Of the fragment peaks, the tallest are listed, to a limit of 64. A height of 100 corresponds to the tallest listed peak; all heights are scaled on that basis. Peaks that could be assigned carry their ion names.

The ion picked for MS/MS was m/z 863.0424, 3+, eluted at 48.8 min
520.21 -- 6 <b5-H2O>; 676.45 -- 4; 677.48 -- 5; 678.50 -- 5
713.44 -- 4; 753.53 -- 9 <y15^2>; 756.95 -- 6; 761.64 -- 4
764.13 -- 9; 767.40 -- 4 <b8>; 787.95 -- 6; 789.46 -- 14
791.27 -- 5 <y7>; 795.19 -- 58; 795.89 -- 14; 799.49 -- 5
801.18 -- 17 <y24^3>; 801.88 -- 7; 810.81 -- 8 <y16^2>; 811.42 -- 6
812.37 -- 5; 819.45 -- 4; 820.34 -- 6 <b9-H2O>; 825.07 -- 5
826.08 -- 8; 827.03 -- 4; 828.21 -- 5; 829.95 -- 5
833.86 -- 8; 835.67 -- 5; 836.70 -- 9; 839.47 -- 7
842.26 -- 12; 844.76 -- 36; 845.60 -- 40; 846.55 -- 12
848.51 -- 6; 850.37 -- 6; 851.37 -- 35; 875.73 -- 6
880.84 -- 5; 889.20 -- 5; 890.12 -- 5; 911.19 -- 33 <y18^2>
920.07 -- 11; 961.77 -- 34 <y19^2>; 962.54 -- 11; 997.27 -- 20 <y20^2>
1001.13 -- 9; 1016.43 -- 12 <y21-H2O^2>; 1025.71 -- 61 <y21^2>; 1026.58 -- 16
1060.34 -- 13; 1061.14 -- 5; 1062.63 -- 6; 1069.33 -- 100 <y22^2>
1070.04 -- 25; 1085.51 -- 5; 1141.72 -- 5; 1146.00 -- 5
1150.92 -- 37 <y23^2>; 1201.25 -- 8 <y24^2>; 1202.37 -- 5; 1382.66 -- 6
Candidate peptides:
1. ADTYSGATAEDGDHGSGGFIDDTSLK (confident, 99%)
Elemental formula: C107H159N29O46 | Calculated monoisotopic mass: 2586.0994 Da | Share of listed intensity explained: 42% | Bond coverage: 10 of 25 | Protein match: Amino acid ABC transporter permease (JK351_13410, A0A8T5D0A8) | Location: 2-27 | Taxon: Haloferax volcanii | Neutral mass: 2586.105 Da | Order not fixed by the main ion series: A1-D2, A9-E10, G12-F19, I20-K26

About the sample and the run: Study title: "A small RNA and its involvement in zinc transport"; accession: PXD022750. The sample analysed here came from Haloferax volcanii. Experimental condition: strain: H66; genotype: wild type; material: cells; extract: cytosolic fraction; medium: Hv-Ca medium with uracil; time: exponential phase (OD650 0.6-0.74). The peptides come from proteins digested with trypsin. Fragmentation was carried out by CID, with LTQ Orbitrap Velos as the instrument. Fragments were measured at unit resolution, so match them within 0.5 m/z.